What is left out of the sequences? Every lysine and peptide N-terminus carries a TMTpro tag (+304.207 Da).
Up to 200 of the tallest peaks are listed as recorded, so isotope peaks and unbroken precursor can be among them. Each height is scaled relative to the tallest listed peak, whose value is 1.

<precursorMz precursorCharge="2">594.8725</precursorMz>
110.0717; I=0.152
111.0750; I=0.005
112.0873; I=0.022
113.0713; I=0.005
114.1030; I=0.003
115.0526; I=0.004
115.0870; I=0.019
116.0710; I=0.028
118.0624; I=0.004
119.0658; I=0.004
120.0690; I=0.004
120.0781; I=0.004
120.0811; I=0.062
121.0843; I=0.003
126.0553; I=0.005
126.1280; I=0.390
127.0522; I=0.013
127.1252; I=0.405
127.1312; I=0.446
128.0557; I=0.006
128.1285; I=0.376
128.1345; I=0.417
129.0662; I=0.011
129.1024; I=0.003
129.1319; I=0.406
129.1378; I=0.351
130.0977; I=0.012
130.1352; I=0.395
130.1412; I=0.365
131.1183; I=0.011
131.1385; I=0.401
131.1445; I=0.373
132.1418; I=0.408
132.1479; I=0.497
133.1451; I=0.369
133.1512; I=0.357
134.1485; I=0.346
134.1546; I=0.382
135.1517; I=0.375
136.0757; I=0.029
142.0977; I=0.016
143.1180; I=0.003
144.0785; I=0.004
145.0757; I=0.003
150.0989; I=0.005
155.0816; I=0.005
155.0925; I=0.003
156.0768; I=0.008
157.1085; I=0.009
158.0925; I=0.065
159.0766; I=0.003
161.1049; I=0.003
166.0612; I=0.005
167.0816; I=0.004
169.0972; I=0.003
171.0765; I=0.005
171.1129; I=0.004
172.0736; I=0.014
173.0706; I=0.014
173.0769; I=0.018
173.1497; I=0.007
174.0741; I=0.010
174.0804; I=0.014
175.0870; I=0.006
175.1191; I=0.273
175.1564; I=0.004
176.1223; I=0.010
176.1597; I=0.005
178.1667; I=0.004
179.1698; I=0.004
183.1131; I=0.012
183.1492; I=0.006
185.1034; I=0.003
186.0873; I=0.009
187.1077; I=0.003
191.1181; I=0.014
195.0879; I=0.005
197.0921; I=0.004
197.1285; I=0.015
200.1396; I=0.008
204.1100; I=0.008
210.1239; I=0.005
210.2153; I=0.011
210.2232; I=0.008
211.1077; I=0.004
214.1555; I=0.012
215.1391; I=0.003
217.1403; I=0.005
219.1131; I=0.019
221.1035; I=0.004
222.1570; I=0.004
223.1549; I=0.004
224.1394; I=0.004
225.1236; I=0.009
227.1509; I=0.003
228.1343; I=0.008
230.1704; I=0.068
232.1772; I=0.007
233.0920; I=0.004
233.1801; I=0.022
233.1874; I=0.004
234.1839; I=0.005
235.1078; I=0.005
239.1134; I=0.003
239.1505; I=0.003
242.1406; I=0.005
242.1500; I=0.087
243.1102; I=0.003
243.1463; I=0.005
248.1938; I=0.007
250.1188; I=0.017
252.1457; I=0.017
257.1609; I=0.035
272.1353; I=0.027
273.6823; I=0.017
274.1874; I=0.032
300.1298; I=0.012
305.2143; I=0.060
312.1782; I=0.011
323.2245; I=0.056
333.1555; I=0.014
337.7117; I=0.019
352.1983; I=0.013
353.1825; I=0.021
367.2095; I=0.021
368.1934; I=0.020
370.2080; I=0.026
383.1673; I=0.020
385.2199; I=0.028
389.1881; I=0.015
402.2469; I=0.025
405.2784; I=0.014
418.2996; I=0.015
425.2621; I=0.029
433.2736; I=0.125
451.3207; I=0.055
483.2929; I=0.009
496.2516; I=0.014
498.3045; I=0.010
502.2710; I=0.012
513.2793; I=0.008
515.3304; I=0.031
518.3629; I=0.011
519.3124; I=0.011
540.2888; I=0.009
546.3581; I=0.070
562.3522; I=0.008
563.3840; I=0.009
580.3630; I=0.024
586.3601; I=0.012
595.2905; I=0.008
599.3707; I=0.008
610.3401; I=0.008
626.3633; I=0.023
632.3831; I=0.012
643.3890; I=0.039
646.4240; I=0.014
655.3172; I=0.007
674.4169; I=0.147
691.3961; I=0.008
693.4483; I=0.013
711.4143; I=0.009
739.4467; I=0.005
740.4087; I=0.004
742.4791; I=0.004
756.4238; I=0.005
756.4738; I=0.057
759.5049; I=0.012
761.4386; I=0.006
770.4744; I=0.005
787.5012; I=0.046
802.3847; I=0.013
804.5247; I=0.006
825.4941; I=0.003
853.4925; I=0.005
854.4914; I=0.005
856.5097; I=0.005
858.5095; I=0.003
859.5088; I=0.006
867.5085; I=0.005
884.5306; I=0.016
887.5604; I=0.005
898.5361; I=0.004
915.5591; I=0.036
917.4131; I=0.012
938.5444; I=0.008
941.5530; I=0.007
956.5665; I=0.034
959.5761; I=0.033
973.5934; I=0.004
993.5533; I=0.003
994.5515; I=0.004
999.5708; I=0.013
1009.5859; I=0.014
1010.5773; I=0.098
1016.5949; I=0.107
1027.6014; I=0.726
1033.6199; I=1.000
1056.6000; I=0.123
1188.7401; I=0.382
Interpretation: QLQIQVR
Conf.: 0.99
Also possible: none close
Modifications: only the fixed ones; Molecular formula: C46[13C]7H94N14[15N]2O14; Monoisotopic mass: 1187.7311 Da; Precursor error: -0.5 ppm; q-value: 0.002; Protein's organism: Homo sapiens
Peaks accounted for: 132.15 is reporter, 127.13 is reporter, 128.13 is reporter, 132.14 is reporter, 129.13 is reporter, 127.13 is reporter, 131.14 is reporter, 130.14 is reporter, 126.13 is reporter, 134.15 is reporter, 1188.74 is parent, 128.13 is reporter, 135.15 is reporter, 131.14 is reporter, 133.15 is reporter, 130.14 is reporter, 133.15 is reporter, 129.14 is reporter, 134.15 is reporter, 175.12 is y1, 674.42 is b3, 433.27 is b1, 546.36 is b2, 158.09 is y1-NH3, 305.21 is cleaved tag, 756.47 is y6, 787.50 is b4, 643.39 is y5, 915.56 is b5, 257.16 is y2-NH3, 274.19 is y2, 515.33 is y4, 385.22 is y3-NH3, 370.21 is int. QIQ, 402.25 is y3, 626.36 is y5-NH3, 112.09 is R-NH3 immonium, 646.42 is a3, 405.28 is a1, 586.36 is parent-NH3²⁺, 759.50 is a4, 518.36 is a2, 176.12 is y1 M+1, 498.30 is y4-NH3, 157.11 is y1-H2O, 483.29 is int. LQIQ, 770.47 is b4-NH3, 887.56 is a5, 739.45 is y6-NH3, 898.54 is b5-NH3

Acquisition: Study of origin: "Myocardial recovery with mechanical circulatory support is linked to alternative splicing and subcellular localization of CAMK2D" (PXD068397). The sample was taken from Homo sapiens. Proteins were subjected to digestion with trypsin. The instrument used was Q Exactive HF-X. The software merged each recognised isotope cluster into one peak at charge 1.